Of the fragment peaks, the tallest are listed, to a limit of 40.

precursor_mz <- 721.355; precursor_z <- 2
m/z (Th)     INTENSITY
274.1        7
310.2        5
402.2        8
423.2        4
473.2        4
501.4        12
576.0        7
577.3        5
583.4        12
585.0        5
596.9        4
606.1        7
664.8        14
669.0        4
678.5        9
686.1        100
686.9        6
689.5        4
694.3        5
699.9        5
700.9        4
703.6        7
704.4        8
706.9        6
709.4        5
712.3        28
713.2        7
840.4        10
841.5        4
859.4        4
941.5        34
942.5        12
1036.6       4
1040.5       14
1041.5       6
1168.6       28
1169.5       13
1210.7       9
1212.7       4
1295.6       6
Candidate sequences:
#1 LC(cam)QVTQEC(cam)LYK: 99%
Modifications: carbamidomethylation on C2 and carbamidomethylation on C8
Molecular formula: C61H100N16O20S2
Calculated monoisotopic mass: 1440.6741 Da
Bonds covered: 9 of 10
Peaks accounted for: 310.2 y2 | 423.2 y3 | 583.4 y4 | 840.4 y6 | 941.5 y7 | 1040.5 y8 | 1168.6 y9 | 585.0 y9++ | 664.8 y10++ | 274.1 b2 | 402.2 b3 | 501.4 b4 | 859.4 b7 | 1295.6 b10 | 942.5 y7 M+1 | 1041.5 y8 M+1 | 1169.5 y9 M+1

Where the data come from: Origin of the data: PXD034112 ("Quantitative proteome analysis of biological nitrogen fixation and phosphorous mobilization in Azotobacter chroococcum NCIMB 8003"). Conditions of this sample: organism: Azotobacter chroococcum; strain: NCIMB 8003; material: cells. The proteins were cleaved with trypsin. Note that the data were acquired on Orbitrap Fusion with CID fragmentation. Expect fragment mass errors of up to 0.5 m/z.